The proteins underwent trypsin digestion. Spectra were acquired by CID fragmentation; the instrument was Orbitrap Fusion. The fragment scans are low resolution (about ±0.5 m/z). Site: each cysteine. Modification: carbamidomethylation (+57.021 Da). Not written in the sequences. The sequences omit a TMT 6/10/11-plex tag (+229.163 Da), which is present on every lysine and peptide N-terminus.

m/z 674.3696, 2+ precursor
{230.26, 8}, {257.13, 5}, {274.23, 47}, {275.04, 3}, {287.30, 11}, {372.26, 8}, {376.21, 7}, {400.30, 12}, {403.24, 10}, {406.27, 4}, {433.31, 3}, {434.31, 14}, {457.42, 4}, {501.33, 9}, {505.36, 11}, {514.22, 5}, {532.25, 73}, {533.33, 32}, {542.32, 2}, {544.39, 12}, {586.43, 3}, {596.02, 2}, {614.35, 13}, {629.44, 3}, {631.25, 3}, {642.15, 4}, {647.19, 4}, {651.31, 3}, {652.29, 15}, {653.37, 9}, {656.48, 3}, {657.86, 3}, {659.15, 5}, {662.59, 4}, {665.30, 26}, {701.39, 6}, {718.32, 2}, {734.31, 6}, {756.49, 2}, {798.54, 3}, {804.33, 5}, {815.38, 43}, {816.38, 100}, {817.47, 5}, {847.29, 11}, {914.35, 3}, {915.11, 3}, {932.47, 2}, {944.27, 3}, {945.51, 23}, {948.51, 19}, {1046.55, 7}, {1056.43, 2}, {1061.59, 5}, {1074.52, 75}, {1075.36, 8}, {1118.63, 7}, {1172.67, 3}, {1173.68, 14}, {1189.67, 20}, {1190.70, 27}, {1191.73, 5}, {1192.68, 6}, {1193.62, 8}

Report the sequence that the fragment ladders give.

For the precursor at m/z 674.3696 in charge state 2+, the neutral mass is 1346.725 Da.

y series, read from the C-terminus, beginning at water plus a proton (19.018):
y2 274.23: +255.21 = a gap that fits R + V (order open)
y3 403.24: +129.01 = E
y4 532.25: +129.01 = E
y6 734.31: +202.06 = a gap that fits A + M, or D + S, or T + T (order open)
y7 847.29: +112.98 = L/I
y8 948.51: +101.22 = T
y9 1061.59: +113.08 = L/I
Gap between the last y ion and the whole peptide (MH+): 286.14 = G with the terminal +229.16

b series, N-terminal residue first, counted from a proton (1.007):
b1 287.30: +286.29 = G with the terminal +229.16
b2 400.30: +113.00 = L/I
b3 501.33: +101.03 = T
b4 614.35: +113.02 = L/I
b5 701.39: +87.04 = S
b6 816.38: +114.99 = D
b7 945.51: +129.13 = E
b8 1074.52: +129.01 = E
b9 1173.68: +99.16 = V
How far from the last b ion to MH+ minus water? 156.04 = R

Answer: the peptide is GITLSDEEVR, with calculated mass 1346.724 Da. These steps cannot tell L from I.

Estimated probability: 0.99
Peak assignments: y2-NH3 257.13; y2 274.23; b1 287.30; a2 372.26; b2 400.30; y3 403.24; b3 501.33; y4-H2O 514.22; y4 532.25; y4 M+1 533.33; a4 586.43; b4 614.35; precursor-H2O++ 665.30; b5 701.39; y6 734.31; b6-H2O 798.54; b6 816.38; b6 M+1 817.47; y7 847.29; b7 945.51; y8 948.51; a8 1046.55; y9 1061.59; b8 1074.52; b8 M+1 1075.36; b9 1173.68